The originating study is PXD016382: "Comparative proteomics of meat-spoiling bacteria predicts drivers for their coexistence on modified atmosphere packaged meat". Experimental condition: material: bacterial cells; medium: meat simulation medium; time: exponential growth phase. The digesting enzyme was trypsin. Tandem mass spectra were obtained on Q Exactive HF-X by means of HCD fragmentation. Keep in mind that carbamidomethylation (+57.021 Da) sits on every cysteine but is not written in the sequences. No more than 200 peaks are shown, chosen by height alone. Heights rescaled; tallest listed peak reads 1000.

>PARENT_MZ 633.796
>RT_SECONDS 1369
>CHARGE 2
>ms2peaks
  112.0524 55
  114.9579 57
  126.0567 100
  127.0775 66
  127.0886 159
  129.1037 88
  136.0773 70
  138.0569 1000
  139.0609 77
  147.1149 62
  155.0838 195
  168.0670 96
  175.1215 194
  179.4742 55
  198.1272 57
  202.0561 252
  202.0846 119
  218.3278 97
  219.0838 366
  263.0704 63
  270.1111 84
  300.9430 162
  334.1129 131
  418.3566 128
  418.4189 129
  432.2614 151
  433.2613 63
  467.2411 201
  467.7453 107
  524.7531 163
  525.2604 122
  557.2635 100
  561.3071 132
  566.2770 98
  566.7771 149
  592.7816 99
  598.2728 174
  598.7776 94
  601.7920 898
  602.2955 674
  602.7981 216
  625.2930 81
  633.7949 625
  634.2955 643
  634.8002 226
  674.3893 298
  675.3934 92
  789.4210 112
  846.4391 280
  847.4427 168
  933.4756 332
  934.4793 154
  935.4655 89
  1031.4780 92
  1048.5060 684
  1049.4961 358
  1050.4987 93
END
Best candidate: AM(ox)DSGDIEKER
Certainty: 99%
Modified residues: oxidation on M2; Formula: C49H83N15O22S; Protein: Large ribosomal subunit assembly factor BipA (typA, A0AAW9JUU0); Residues: 44-54; Precursor neutral mass: 1265.577 Da; Residues whose order the peaks leave open: K9-E10
Matched peaks:
601.7920 p-CH4SO++
1048.5060 y9
602.2955 p-CH4SO++ isotope
634.2955 p++ isotope
633.7949 p++
219.0838 b2
933.4756 y8
674.3893 y5
846.4391 y7
634.8002 p++ 2nd isotope
602.7981 p-CH4SO++ 2nd isotope
467.2411 y8++
155.0838 b2-CH4SO
175.1215 y1
598.2728 y10++
847.4427 y7 isotope
524.7531 y9++
934.4793 y8 isotope
432.2614 y3
561.3071 y4
334.1129 b3
789.4210 y6
467.7453 y8++ isotope
566.2770 y10-CH4SO++
598.7776 y10++ isotope
675.3934 y5 isotope
1031.4780 y9-NH3
270.1111 b3-CH4SO
433.2613 y3 isotope